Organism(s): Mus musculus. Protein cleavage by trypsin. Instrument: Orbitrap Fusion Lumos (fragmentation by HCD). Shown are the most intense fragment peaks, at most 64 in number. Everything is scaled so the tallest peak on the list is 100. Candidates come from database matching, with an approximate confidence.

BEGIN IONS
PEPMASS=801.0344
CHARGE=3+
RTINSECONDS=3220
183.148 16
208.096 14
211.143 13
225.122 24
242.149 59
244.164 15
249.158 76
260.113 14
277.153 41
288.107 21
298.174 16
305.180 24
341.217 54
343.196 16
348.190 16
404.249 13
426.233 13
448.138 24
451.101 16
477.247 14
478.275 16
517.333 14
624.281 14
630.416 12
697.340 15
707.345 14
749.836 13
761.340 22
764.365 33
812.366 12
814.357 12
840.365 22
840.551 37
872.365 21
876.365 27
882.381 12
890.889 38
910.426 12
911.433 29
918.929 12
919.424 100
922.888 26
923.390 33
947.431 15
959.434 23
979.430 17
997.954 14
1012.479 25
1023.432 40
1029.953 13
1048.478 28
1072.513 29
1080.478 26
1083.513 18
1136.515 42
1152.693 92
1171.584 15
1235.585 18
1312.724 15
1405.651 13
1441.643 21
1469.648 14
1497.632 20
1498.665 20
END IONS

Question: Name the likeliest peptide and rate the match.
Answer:
#1 LQTTLTC[+57.0215]NSM[+15.9949]VLFDHM[+15.9949]GC[+57.0215]LK (prob. 99%)

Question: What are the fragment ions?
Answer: 225.122 (b2-NH3) | 242.149 (b2) | 343.196 (b3) | 426.233 (b4-H2O) | 477.247 (y4) | 624.281 (y5) | 697.340 (y6-CH4SO) | 761.340 (y6) | 812.366 (y7-CH4SO) | 840.365 (y14-CH4SO 2+) | 872.365 (y14 2+) | 876.365 (y7) | 890.889 (y15-CH4SO 2+) | 922.888 (y15 2+) | 923.390 (y15 2+ iso1) | 947.431 (y16-CH4SO 2+) | 959.434 (y8-CH4SO) | 979.430 (y16 2+) | 997.954 (y17-CH4SO 2+) | 1023.432 (y8) | 1029.953 (y17 2+) | 1048.478 (y18-CH4SO 2+) | 1072.513 (y9-CH4SO) | 1080.478 (y18 2+) | 1136.515 (y9) | 1171.584 (y10-CH4SO) | 1235.585 (y10) | 1405.651 (y12-CH4SO) | 1469.648 (y12)

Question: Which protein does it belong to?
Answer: DNA topoisomerase 2-beta (Top2b, Q64511), residues 1000 to 1019.

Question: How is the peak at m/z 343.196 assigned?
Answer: Peak at m/z 343.196, assigned b3: the first 3 residues (LQT), charge 1+.

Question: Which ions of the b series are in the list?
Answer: b2 and b3.